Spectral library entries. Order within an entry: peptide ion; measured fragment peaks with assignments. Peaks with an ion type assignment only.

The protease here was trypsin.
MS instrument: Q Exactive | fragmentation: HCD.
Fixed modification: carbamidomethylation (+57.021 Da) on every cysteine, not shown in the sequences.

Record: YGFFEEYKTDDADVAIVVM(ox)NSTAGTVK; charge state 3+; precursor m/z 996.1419
213.160	11	internal-IV
221.092	18	b2
246.181	18	y2
247.111	11	internal-VM(ox)
262.086	9	internal-M(ox)N
277.118	11	internal-FE
284.197	10	internal-VAI
286.140	9	internal-ADV
302.098	8	internal-DDA
346.180	8	internal-VVM(ox)
347.229	12	y3
368.161	38	b3
386.240	7	y4-H2O
404.250	36	y4
406.161	8	internal-FEE
462.727	9	y9^2+
475.288	28	y5
487.235	12	a4
512.261	17	y10^2+
515.230	9	b4
576.336	22	y6
644.273	12	b5
663.367	28	y7
773.314	20	b6
777.410	59	y8
791.323	100	b13^2+
840.857	23	b14^2+
860.449	36	y9-CH4SO
876.376	25	b15^2+
924.446	74	y9
936.377	17	b7
959.517	63	y10-CH4SO
1023.514	99	y10
1058.585	47	y11-CH4SO
1064.473	11	b8
1122.583	80	y11
1165.522	8	b9
1171.669	19	y12-CH4SO
1235.669	29	y12
1242.707	13	y13-CH4SO
1280.547	8	b10
1306.705	18	y13
1395.573	8	b11
1466.613	8	b12
1581.639	45	b13
1680.708	12	b14
1751.745	29	b15
1864.832	10	b16
Assignment confidence: 0.99